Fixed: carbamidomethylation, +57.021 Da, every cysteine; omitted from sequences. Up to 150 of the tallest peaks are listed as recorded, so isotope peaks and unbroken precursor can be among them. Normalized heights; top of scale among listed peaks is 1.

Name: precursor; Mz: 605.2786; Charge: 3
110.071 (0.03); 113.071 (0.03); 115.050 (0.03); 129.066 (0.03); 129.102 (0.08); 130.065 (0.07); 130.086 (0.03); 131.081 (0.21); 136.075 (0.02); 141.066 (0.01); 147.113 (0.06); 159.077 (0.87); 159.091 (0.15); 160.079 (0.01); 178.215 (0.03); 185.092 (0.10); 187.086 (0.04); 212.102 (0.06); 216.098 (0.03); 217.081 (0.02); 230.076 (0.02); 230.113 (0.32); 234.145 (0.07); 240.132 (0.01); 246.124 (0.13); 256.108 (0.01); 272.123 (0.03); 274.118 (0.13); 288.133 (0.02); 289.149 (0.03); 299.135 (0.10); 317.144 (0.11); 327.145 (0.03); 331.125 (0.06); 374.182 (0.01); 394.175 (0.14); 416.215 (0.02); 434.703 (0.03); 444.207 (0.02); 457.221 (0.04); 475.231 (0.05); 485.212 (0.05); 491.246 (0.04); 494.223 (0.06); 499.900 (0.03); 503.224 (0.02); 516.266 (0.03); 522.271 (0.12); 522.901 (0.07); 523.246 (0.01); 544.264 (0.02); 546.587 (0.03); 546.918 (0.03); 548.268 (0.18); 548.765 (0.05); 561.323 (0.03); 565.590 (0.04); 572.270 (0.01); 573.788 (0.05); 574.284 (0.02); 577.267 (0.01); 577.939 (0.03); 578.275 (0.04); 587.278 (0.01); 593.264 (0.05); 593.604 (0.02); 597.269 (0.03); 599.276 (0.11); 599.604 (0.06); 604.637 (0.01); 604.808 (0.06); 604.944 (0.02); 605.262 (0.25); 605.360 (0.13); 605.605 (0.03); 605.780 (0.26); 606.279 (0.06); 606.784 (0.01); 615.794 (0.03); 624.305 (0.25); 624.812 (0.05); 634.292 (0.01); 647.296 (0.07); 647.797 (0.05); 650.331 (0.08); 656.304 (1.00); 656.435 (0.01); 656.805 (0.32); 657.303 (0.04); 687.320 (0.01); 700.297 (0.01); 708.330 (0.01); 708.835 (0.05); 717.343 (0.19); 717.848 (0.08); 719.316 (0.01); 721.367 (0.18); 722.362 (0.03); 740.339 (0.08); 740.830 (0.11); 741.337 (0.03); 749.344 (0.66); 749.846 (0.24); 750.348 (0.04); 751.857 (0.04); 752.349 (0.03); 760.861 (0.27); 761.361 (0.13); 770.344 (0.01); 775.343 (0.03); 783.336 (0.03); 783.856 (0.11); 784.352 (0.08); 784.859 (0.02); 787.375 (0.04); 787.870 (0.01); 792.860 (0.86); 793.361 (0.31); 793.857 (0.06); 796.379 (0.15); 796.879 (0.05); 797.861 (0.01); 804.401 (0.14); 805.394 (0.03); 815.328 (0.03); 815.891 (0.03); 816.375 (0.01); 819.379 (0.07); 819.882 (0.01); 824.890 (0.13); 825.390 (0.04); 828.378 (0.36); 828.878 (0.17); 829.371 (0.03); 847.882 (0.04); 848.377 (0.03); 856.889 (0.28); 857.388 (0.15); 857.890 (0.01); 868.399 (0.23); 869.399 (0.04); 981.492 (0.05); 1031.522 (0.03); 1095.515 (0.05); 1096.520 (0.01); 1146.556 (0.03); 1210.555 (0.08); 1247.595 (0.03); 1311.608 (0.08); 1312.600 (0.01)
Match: TGASWTDNIM[Oxidation]AQKCSK
Assignment confidence: very high
Modified residues: oxidation on M10
Elemental formula: C74H120N22O27S2
Mass error: +0.3 ppm
Bond coverage: 15 of 15
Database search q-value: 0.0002
Neutral mass: 1812.814 Da
Order taken from the database: none
Identified fragments: 129.07 (int GA), 129.10 (y(1)-H2O), 130.09 (y(1)-NH3), 131.08 (a(2)), 141.07 (b(2)-H2O), 147.11 (y(1)), 159.08 (b(2)), 159.09 (Imm-W), 160.08 (b(2)+i), 212.10 (b(3)-H2O), 216.10 (int GAS), 217.08 (int TD), 230.08 (int DN), 230.11 (b(3)), 234.15 (y(2)), 246.12 (int SW-CO), 256.11 (int SW-H2O), 274.12 (int SW), 288.13 (int WT), 289.15 (a(4)), 299.14 (b(4)-H2O), 317.14 (b(4)), 331.13 (int TDN), 394.18 (y(3)), 434.70 (y(7)(2+)), 444.21 (int TDNI), 475.23 (a(5)), 485.21 (b(5)-H2O), 491.25 (y(8)(2+)), 503.22 (b(5)), 516.27 (y(9)-CH4SO(2+)), 522.27 (y(4)), 548.27 (y(9)(2+)), 548.77 (y(9)(2+)+i), 597.27 (y(10)-NH3(2+)), 599.28 (precursor-H2O(3+)), 599.60 (precursor-H2O(3+)+i), 624.31 (y(11)-CH4SO(2+)), 624.81 (y(11)-CH4SO(2+)+i), 647.30 (y(11)-H2O(2+)), 647.80 (y(11)-H2O(2+)+i), 650.33 (y(5)), 656.30 (y(11)(2+)), 656.81 (y(11)(2+)+i), 657.30 (y(11)(2+)+2i), 717.34 (y(12)-CH4SO(2+)), 717.85 (y(12)-CH4SO(2+)+i), 721.37 (y(6)), 722.36 (y(6)+i), 740.34 (y(12)-H2O(2+)), 740.83 (y(12)-NH3(2+)), 741.34 (y(12)-NH3(2+)+i), 749.34 (y(12)(2+)), 749.85 (y(12)(2+)+i), 750.35 (y(12)(2+)+2i), 760.86 (y(13)-CH4SO(2+)), 761.36 (y(13)-CH4SO(2+)+i), 783.86 (y(13)-H2O(2+)), 784.35 (y(13)-H2O(2+)+i), 784.86 (y(13)-H2O(2+)+2i), 792.86 (y(13)(2+)), 793.36 (y(13)(2+)+i), 793.86 (y(13)(2+)+2i), 796.38 (y(14)-CH4SO(2+)), 796.88 (y(14)-CH4SO(2+)+i), 804.40 (y(7)-CH4SO), 805.39 (y(7)-CH4SO+i), 815.33 (b(8)-H2O), 819.38 (y(14)-H2O(2+)), 819.88 (y(14)-H2O(2+)+i), 824.89 (y(15)-CH4SO(2+)), 825.39 (y(15)-CH4SO(2+)+i), 828.38 (y(14)(2+)), 828.88 (y(14)(2+)+i), 829.37 (y(14)(2+)+2i), 847.88 (y(15)-H2O(2+)), 848.38 (y(15)-H2O(2+)+i), 856.89 (y(15)(2+)), 857.39 (y(15)(2+)+i), 857.89 (y(15)(2+)+2i), 868.40 (y(7)), 869.40 (y(7)+i), 981.49 (y(8)), 1031.52 (y(9)-CH4SO), 1146.56 (y(10)-CH4SO), 1210.56 (y(10)), 1247.60 (y(11)-CH4SO), 1311.61 (y(11)), 1312.60 (y(11)+i)

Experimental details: The sample: run type: standard; material: synthetic tryptic peptide pool. Instrument: Orbitrap Fusion ETD (fragmentation by HCD). No biological sample was used; the peptides were synthesised.